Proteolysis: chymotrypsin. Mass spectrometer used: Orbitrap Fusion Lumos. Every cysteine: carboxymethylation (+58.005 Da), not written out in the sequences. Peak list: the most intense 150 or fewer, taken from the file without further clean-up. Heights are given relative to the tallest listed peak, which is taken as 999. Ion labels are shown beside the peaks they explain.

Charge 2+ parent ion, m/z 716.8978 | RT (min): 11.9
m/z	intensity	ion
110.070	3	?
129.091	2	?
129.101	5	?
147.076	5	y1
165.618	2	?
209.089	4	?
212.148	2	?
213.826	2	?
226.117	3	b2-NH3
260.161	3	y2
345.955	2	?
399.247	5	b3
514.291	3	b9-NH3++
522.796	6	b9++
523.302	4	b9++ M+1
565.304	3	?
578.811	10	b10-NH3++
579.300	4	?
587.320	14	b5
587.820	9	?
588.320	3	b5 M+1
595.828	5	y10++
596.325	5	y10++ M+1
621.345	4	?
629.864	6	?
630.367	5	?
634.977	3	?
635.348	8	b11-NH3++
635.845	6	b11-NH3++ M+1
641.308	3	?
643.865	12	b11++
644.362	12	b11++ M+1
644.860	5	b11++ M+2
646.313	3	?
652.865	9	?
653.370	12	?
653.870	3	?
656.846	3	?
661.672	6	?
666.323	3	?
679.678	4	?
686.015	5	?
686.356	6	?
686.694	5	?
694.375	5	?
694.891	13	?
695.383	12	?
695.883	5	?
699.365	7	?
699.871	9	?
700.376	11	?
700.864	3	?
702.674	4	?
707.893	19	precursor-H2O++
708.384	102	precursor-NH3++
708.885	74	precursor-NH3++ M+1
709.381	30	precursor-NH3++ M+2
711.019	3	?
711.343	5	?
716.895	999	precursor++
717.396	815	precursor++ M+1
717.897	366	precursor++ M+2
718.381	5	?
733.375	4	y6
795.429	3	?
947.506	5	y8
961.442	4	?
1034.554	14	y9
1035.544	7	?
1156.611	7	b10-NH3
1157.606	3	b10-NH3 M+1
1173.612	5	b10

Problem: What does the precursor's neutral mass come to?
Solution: By the relation M = (m/z − 1.00728) × 2, M is 1431.781 Da.

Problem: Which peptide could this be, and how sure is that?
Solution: NKRSTITSREIQ
Confidence in the match: confident
Also possible: none

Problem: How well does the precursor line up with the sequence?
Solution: Theory gives m/z 716.8970; the error is then +1.2 ppm.

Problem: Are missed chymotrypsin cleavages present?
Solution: It has none.

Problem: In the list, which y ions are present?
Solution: y1, y2, y6, y8, y9 and y10.